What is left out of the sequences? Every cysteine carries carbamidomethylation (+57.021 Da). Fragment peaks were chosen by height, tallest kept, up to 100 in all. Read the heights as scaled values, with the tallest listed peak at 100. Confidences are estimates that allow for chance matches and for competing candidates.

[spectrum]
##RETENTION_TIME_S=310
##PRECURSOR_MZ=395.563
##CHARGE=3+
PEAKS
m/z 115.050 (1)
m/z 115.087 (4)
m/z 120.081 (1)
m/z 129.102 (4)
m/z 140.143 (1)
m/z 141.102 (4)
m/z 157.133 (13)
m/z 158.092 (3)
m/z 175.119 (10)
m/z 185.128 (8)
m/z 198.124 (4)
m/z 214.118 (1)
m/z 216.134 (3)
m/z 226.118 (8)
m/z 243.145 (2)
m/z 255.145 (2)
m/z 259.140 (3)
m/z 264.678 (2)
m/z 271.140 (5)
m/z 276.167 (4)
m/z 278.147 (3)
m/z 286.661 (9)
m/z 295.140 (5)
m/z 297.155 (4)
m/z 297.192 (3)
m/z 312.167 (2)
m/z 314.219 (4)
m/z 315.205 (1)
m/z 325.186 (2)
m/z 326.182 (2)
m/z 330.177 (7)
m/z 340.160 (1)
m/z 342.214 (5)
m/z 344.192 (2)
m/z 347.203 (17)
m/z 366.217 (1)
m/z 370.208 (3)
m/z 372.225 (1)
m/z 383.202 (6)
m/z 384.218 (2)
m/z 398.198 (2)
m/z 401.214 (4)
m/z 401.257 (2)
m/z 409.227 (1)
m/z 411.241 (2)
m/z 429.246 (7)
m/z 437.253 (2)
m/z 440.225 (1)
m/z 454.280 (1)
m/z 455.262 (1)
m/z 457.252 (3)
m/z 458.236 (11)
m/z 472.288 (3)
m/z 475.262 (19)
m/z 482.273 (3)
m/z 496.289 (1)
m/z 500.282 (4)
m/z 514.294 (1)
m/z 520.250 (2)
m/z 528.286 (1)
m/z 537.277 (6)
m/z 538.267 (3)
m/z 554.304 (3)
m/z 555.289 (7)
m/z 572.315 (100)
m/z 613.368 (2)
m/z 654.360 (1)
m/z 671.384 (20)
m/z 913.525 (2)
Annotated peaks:
m/z 572.315: y5
m/z 671.384: y6
m/z 475.262: y4
m/z 347.203: y3
m/z 157.133: a2
m/z 458.236: y4-NH3
m/z 175.119: y1
m/z 286.661: y5^2+
m/z 185.128: b2
m/z 226.118: internal PQ
m/z 429.246: internal SK[GG]V
m/z 555.289: y5-NH3
m/z 330.177: y3-NH3
m/z 383.202: internal ASK[GG]-H2O
m/z 342.214: internal K[GG]V
m/z 314.219: internal K[GG]V-CO
m/z 198.124: internal PQ-CO
m/z 401.214: internal ASK[GG]
m/z 297.155: internal PQA
m/z 276.167: y2
m/z 500.282: internal ASK[GG]V
m/z 278.147: y5-NH3^2+
m/z 259.140: y2-NH3
m/z 457.252: y4-H2O
m/z 158.092: y1-NH3
m/z 554.304: y5-H2O
m/z 613.368: b5
m/z 913.525: y7
m/z 325.186: internal VPQ
m/z 514.294: b4
m/z 654.360: y6-NH3
m/z 455.262: b8^2+
m/z 496.289: b4-H2O
Hits:
  IASK[GG]VPQATR	confident, 99%
Chemical formula: C50H89N17O16
Theoretical neutral mass: 1183.6673 Da
Matched intensity: 78%
Bonds covered: 8 of 9
Protein's organism: Mus musculus
Precursor neutral mass: 1183.667 Da
Order not fixed by the main ion series: I1-A2

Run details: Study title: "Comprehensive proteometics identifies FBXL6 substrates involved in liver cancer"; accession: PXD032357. organism=Mus musculus. Recorded for this sample: material: liver tissue; health: hepatocellular carcinoma. The proteins had been digested by trypsin. These are HCD spectra acquired on Orbitrap Fusion.